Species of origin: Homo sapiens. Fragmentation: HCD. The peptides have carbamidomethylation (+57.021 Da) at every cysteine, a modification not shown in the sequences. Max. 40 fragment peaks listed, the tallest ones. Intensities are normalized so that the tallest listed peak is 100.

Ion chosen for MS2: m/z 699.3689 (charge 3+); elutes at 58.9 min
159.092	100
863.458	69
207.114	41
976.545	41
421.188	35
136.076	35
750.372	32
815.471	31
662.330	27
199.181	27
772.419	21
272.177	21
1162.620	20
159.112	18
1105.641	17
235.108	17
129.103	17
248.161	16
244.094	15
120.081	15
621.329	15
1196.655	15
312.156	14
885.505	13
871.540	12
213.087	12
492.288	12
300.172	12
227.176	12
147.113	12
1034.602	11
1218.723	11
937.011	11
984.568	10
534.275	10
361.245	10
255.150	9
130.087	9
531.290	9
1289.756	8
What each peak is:
y1 +K	147.113
y2 +T	248.161
y3 +L	361.245
y4 +M	492.288
y5 +E	621.329
y6 +E	750.372
y7 +L	863.458
y8 +L	976.545
y9 +W	1162.620
y1-H2O	129.103
y1-NH3	130.087
int LL-CO	199.181
int AY-CO	207.114
int LL	227.176
int AY	235.108
int WL-CO	272.177
int WL	300.172
int AYW	421.188
int AYWL	534.275
imm(Y)	136.076
imm(W)	159.092
Proposed sequence: [+42.0106]-GKKTDKAYWLLEEMLTK
Estimated probability: 0.90
Mods: acetylation on the N-terminus; Elemental formula: C96H154N22O28S; Mass error: -8.3 ppm; Intensity explained: 67%; Cleavages seen: 9 of 16; Protein: BAG family molecular chaperone regulator 4 (BAG4, O95429); Protein positions: 402-418; Organism: Homo sapiens; Order taken from the database: G1-Y8